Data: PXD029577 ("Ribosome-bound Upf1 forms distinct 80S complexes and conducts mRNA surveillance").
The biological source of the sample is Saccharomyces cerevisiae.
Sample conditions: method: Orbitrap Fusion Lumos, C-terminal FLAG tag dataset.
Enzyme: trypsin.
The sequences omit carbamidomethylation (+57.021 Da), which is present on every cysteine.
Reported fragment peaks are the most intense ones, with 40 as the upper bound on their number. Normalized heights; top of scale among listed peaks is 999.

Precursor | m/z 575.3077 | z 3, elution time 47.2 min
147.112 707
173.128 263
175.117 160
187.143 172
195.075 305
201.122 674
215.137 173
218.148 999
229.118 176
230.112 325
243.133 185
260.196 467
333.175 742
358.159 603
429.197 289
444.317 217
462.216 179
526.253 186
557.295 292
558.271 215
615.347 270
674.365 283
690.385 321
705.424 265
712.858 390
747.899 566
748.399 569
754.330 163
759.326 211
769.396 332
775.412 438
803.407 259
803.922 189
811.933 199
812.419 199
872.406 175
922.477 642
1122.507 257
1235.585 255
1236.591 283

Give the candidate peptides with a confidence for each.
TQDERELFNFAIIK (prob. 99%)

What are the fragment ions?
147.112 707 y1
173.128 263 ?
175.117 160 ?
187.143 172 y3++
195.075 305 ?
201.122 674 ?
215.137 173 ?
218.148 999 ?
229.118 176 ?
230.112 325 b2
243.133 185 ?
260.196 467 y2
333.175 742 ?
358.159 603 ?
429.197 289 ?
444.317 217 y4
462.216 179 ?
526.253 186 ?
557.295 292 ?
558.271 215 ?
615.347 270 ?
674.365 283 ?
690.385 321 y11++
705.424 265 y6
712.858 390 ?
747.899 566 y12++
748.399 569 y12++ 13C
754.330 163 ?
759.326 211 b6
769.396 332 ?
775.412 438 ?
803.407 259 y13-NH3++
803.922 189 ?
811.933 199 y13++
812.419 199 ?
872.406 175 b7
922.477 642 ?
1122.507 257 ?
1235.585 255 ?
1236.591 283 ?